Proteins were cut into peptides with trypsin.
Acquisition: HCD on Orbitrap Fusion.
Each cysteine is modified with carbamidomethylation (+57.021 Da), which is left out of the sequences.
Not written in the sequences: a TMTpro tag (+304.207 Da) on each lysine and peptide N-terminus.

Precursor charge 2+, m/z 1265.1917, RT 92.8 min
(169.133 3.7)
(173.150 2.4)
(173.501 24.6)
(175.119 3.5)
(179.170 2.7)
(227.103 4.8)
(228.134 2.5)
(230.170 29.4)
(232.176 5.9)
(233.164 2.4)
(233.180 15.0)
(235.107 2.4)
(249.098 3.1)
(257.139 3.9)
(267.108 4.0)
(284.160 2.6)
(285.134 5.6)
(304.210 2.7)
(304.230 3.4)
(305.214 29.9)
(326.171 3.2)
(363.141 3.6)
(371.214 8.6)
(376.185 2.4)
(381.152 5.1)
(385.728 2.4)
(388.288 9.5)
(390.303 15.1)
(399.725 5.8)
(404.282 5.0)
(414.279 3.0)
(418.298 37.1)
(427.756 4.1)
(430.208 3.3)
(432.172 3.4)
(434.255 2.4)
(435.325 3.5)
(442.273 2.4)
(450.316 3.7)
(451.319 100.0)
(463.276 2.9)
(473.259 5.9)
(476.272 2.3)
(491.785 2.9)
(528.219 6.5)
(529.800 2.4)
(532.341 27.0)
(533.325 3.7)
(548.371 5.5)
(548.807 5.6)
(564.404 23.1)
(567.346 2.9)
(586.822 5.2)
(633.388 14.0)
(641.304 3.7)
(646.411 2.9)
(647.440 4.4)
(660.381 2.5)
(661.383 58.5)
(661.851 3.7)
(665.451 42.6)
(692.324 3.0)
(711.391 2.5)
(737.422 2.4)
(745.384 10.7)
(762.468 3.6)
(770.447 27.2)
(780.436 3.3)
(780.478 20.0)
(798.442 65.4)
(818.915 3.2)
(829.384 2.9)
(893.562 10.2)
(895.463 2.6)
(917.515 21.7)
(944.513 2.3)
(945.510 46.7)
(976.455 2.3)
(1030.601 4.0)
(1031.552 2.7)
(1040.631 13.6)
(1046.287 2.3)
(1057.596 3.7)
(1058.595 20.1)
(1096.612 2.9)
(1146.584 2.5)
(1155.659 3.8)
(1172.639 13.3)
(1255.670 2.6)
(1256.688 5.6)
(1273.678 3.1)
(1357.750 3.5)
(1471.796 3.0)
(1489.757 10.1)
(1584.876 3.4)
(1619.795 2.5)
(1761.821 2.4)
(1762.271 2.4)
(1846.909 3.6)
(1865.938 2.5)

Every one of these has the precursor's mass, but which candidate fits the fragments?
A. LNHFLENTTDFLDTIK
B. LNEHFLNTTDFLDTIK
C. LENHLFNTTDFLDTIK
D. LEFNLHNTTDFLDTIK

Answer: B, LNEHFLNTTDFLDTIK. Matched fragment ions of the b and y series: 18 for A, 21 for B, 19 for C and 17 for D.

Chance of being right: 99%
Ions assigned: 451.319 y1, 798.442 b4, 661.383 b3, 945.510 b5, 665.451 y3, 418.298 b1, 305.214 cleaved tag, 770.447 a4, 532.341 b2, 564.404 y2, 917.515 a5, 1058.595 b6, 780.478 y4, 390.303 a1, 633.388 a3, 1040.631 y6, 1172.639 b7, 745.384 b10 2+, 893.562 y5, 1489.757 b10, 528.219 internal NEHF, 285.134 internal HF, 381.152 internal NEH, 647.440 y3-H2O, 1030.601 a6, 267.108 internal EH, 257.139 internal HF-CO, 1155.659 y7, 363.141 internal NEH-H2O, 762.468 y4-H2O, 1357.750 y9, 432.172 internal NTTD, 1584.876 y11, 780.436 b4-H2O, 818.915 b11 2+, 249.098 internal EH-H2O, 1273.678 b8, 1471.796 y10, 1255.670 b8-H2O, 1619.795 b11-NH3, 228.134 internal LN, 376.185 internal DFL